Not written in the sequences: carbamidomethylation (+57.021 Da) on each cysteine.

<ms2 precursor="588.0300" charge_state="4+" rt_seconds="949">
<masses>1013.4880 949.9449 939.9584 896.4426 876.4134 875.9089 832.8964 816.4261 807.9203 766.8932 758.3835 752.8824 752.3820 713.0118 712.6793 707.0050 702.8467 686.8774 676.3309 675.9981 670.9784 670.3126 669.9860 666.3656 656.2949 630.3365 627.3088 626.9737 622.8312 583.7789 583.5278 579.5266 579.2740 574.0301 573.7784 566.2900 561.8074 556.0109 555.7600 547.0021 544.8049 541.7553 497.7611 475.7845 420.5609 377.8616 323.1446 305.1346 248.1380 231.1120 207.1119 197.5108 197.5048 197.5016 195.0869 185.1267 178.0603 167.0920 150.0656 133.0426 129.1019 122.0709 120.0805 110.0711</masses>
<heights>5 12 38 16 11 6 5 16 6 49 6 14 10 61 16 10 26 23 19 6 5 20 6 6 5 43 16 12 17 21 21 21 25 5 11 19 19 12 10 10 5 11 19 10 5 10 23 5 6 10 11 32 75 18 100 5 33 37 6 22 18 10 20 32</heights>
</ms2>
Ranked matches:
  GHQFSCVCLHGDRKPHERK at M+1	85%
  GHQ(+0.98)FSCVCLHGDRKPHERK	5%
The 1 Da shift has two readings: isotope or deamidation.
Chemical formula: C98H154N36O28S2
Intensity explained: 50%
Source protein: ATP-dependent RNA helicase DDX1 (DDX1, Q92499)
Species: Homo sapiens
Precursor neutral mass: 2348.091 Da (M+1 peak)
Interpreted peaks, assuming the first: [(195.09, "b2"), (766.89, "y12++"), (630.34, "y10++"), (939.96, "y15++"), (167.09, "a2"), (110.07, "imm(H)"), (686.88, "y11++"), (323.14, "b3"), (133.04, "imm(C(cam))"), (583.53, "precursor-NH3++++"), (583.78, "precursor-NH3++++ 13C"), (120.08, "imm(F)"), (676.33, "y16+++ 13C"), (561.81, "y9++"), (129.10, "y1-H2O"), (627.31, "y15+++ 13C"), (896.44, "y14++"), (816.43, "y13++"), (626.97, "y15+++"), (475.78, "y7++"), (666.37, "y5"), (758.38, "y12-NH3++"), (676.00, "y16+++"), (807.92, "y13-NH3++"), (1013.49, "y16++"), (305.13, "b3-H2O"), (420.56, "y10+++")]

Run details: Taxon: Homo sapiens. The sample: strain: HEK293; material: cells; method: SILAC labelling; fraction: 04. Digestion enzyme: trypsin. Fragmentation technique: HCD.